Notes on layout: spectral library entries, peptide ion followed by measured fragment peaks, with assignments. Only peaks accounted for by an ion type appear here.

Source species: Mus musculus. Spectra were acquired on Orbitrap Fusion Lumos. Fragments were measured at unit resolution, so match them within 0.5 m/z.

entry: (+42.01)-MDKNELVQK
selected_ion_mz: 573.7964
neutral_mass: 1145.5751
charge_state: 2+
ms2:
  129.1: 100  # y1-H2O
  146.0: 27  # a1
  147.0: 37  # y1
  174.0: 21  # b1
  244.1: 45  # y4 2+
  257.1: 38  # y2-H2O
  275.2: 30  # y2
  357.1: 29  # y3-NH3
  374.2: 17  # y3
  417.2: 8  # b3
  487.2: 20  # y4 or y8 2+
  513.2: 17  # b4-H2O
  531.1: 8  # b4
  616.3: 9  # y5
  643.2: 12  # b5-NH3
  660.2: 30  # b5
  730.4: 19  # y6
  731.3: 9  # y6 isotope
  756.2: 9  # b6-NH3
  773.2: 13  # b6
Match probability: 99%

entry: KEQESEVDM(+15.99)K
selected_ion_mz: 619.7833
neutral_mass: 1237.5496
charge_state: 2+
ms2:
  129.1: 100  # y1-H2O
  147.1: 22  # y1
  230.2: 42  # a2
  240.1: 28  # b2-H2O
  258.1: 34  # b2
  294.1: 46  # y2
  386.1: 16  # b3
  409.1: 21  # y3
  508.3: 12  # y4
  584.2: 12  # b5-H2O
  602.3: 35  # b5
  917.4: 12  # a8
  945.3: 18  # b8
Match probability: 99%

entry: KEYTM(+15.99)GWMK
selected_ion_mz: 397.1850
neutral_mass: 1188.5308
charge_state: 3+
ms2:
  129.2: 100  # y1-H2O
  136.0: 47  # Imm-Y
  147.1: 67  # y1
  159.0: 53  # Imm-W
  240.2: 31  # b2-H2O
  258.1: 27  # b2
  278.1: 49  # y2
  393.2: 14  # a3
  421.2: 15  # b3
  464.2: 13  # y3
  521.2: 30  # y4
Match probability: 98%

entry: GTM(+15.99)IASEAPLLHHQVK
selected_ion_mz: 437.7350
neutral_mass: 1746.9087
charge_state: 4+
ms2:
  129.1: 60  # y1-H2O
  141.1: 25  # b2-H2O
  147.1: 63  # y1
  159.1: 63  # b2
  306.1: 54  # b3
  324.7: 100  # y8 3+ or y5 2+
  356.2: 28  # y3-H2O
  374.2: 30  # y3
  381.3: 28  # y6 2+
  419.2: 44  # b4
  486.3: 73  # y8 2+
  511.3: 69  # y4
  648.3: 48  # y5
  761.3: 34  # y6
Match probability: 99%

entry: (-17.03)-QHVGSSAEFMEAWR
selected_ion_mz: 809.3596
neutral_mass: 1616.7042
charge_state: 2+
ms2:
  157.1: 7  # y1-H2O
  159.1: 7  # Imm-W
  175.1: 21  # y1
  221.1: 40  # a2
  249.0: 100  # b2
  320.2: 13  # a3
  344.1: 6  # y2-NH3
  348.1: 19  # b3
  361.1: 7  # y2
  405.2: 11  # b4
  432.2: 12  # y3
  474.2: 8  # b5-H2O
  492.1: 8  # b5
  561.1: 11  # y4 or b6-H2O
  692.2: 7  # y5
  839.3: 14  # y6
  840.2: 7  # y6 isotope
  968.3: 7  # y7
  1039.4: 9  # y8
  1126.3: 12  # y9
  1127.4: 7  # y9 isotope
  1213.4: 12  # y10
  1214.4: 7  # y10 isotope
  1270.4: 29  # y11
  1271.5: 25  # y11 isotope
  1369.5: 9  # y12
  1370.5: 7  # y12 isotope
Match probability: 99%